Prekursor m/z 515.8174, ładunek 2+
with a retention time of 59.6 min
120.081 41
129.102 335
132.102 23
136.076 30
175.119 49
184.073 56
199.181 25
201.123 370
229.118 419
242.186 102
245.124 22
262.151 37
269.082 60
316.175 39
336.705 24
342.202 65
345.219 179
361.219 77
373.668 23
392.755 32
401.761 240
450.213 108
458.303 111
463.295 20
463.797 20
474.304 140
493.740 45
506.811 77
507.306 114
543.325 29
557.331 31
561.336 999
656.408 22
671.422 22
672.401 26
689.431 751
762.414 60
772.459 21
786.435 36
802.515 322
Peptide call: DLLKSIVSR (99%)
Mods: none
Formula: C45H83N13O14
Precursor mass error: +1.9 ppm
Backbone bonds with an ion: 8 of 8
Protein match: Intron Large complex component GCFC2 (GCFC2, P16383)
Residues whose order the peaks leave open: none
Fragment assignments:
- y5+, 561.336
- y6+, 689.431
- b2+, 229.118
- a2+, 201.123
- y7+, 802.515
- y7++, 401.761
- y6++, 345.219
- y4+, 474.304
- precursor-NH3++, 507.306
- y8++, 458.303
- internal-LK, 242.186
- y3+, 361.219
- precursor-H2O++, 506.811
- b3+, 342.202
- y1+, 175.119
- y2+, 262.151
- y7-H2O++, 392.755
- b5+, 557.331
- y5-H2O+, 543.325
- y6-NH3+, 672.401
- y6-NH3++, 336.705
- y2-NH3+, 245.124
- y6-H2O+, 671.422

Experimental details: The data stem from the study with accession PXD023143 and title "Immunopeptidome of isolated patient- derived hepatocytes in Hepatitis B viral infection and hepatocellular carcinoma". Taxonomy: Homo sapiens. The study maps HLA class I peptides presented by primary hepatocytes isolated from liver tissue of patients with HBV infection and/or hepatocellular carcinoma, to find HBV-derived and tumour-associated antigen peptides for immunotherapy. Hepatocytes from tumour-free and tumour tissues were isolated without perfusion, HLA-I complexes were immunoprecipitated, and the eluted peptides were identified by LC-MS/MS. The experiment did not involve protease digestion of the sample. The peptide ions were fragmented by HCD; the mass spectrometer was Orbitrap Fusion Lumos.